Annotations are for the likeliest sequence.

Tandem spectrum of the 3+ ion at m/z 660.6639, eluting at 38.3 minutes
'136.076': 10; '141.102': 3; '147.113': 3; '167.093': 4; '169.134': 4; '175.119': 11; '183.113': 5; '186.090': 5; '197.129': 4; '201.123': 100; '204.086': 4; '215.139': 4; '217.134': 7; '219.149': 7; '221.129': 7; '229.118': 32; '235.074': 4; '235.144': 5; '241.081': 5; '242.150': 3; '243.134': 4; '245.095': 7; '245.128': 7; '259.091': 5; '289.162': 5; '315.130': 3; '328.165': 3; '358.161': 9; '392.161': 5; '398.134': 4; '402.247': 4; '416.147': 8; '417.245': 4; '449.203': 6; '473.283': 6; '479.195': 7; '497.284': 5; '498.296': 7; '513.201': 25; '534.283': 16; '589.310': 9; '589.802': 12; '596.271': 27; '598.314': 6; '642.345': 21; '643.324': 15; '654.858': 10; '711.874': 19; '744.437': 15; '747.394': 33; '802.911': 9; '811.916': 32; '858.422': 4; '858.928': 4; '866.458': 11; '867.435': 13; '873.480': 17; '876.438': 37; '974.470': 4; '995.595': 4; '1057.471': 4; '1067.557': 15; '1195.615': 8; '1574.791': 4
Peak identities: y1 (175.12); y3 (402.25); y4 (473.28); y7 (744.44); y8 (873.48); y9 (1067.56); y9++ (534.28); y10 (1195.62); y10++ (598.31); y11++ (654.86); y12++ (711.87); y13++ (747.39); y14++ (811.92); y15++ (876.44); b2 (229.12); b3 (358.16); y10-H2O++ (589.31); y10-NH3++ (589.80); y14-H2O++ (802.91); y15-H2O++ (867.44); a2 (201.12); internal-TL-H2O (197.13); internal-TL (215.14); internal-EE-H2O (241.08); internal-IQ (242.15); internal-LE (243.13); internal-EE (259.09); internal-EAN (315.13)
Candidates, best first:
1. DLEEANIQH[+57.0215]EGTLANLR	90%
Monoisotopic mass: 1978.9708 Da
Mass error: -0.5 ppm
Bond coverage: 12 of 16
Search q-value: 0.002
Protein: Myosin heavy chain, muscle (PSYICH_LOCUS1747, A0A9P0CBR1)
Protein positions: 1174-1190
Species: Psylliodes chrysocephalus
Neutral mass: 1978.970 Da
Stretches of unproven order: D1-L2, G11-L13, N15-L16

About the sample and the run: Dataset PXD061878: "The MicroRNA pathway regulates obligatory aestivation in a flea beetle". Sample: Psylliodes chrysocephalus. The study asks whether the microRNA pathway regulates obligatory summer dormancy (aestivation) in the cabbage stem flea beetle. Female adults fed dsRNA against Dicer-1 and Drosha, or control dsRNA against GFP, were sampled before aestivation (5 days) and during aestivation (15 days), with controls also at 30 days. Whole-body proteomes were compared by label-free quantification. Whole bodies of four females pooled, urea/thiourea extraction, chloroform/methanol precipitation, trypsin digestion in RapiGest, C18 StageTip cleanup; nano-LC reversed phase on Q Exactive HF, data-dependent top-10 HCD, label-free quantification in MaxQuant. Proteins were cut into peptides with trypsin. The peptide ions were fragmented by HCD.